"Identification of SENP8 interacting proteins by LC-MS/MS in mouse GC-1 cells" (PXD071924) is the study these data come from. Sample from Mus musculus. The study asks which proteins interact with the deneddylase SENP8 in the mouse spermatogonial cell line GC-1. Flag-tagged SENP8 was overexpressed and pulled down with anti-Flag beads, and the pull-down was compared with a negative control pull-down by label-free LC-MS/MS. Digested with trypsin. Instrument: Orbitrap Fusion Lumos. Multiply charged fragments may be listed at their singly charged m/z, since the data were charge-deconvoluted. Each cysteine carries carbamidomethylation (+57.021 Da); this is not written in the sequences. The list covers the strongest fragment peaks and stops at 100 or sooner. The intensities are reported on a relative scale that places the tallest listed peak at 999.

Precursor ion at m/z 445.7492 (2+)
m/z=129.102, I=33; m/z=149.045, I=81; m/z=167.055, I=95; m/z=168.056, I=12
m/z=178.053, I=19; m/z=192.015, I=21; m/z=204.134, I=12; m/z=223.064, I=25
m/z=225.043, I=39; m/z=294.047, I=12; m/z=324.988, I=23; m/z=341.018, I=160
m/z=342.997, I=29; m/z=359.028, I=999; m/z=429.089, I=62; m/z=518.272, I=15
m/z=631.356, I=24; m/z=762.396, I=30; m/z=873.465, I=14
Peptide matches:
1. KMLWQGK: probable
Modified residues: none
Monoisotopic mass: 889.4844 Da
Mass error: -0.6 ppm
Source protein: Arginine/serine-rich coiled-coil protein 2 (Rsrc2, A2RTL5)
Residues the ladder does not order: W4-Q5, G6-K7
Interpreted peaks: y_2 = 204.13, y_4 = 518.27, y_5 = 631.36, y_6 = 762.40, y_1-H2O = 129.10